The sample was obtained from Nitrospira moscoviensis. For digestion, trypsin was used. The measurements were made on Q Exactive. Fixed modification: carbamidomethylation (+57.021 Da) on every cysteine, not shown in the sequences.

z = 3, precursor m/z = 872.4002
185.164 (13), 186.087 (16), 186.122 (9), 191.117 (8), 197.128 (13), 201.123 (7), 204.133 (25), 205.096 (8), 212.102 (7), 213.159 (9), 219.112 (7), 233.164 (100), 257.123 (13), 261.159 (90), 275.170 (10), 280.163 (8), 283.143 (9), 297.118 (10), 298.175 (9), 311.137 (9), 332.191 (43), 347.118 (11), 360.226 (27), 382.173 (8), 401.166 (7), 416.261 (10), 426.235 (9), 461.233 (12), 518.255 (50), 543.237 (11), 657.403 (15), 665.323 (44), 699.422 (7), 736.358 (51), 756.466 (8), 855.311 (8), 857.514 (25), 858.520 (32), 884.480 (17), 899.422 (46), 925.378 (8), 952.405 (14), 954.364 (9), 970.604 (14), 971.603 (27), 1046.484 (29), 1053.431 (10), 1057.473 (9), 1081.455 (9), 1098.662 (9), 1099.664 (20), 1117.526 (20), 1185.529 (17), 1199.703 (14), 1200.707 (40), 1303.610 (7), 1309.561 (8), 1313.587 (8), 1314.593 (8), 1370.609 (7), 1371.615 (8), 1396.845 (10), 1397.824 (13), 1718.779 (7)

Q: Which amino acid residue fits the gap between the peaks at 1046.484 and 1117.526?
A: The spacing of 71.042 matches alanine (A), whose residue mass is 71.037.

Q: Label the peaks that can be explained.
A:
204.133	y2
275.170	y3
332.191	y4
461.233	y5
518.255	y6
665.323	y7
736.358	y8
899.422	y9
1046.484	y10
1117.526	y11
261.159	b2
360.226	b3
1057.473	b9
1185.529	b11
1313.587	b12
1370.609	b13
186.122	y2-H2O
233.164	a2
185.164	int(LV-CO)
186.087	int(QG)
191.117	int(AF-CO)
205.096	int(FG)
213.159	int(LV)
219.112	int(AF)
257.123	int(GAQ)
283.143	int(FY-CO)
311.137	int(FY)
382.173	int(AFY)
1314.593	b12 M+1
1371.615	b13 M+1

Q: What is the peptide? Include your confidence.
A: FLVVCDHGEGAQGQAFYAFGEGAGK 99%
Another precursor seems to contribute: SSGDPVTQITVLQGAIR, charge 2, m/z 871.47; its peaks: b4 347.118, y4 416.261, b6 543.237, y6 657.403, y7 756.466, y8 857.514, y9 970.604, y10 1098.662, y11 1199.703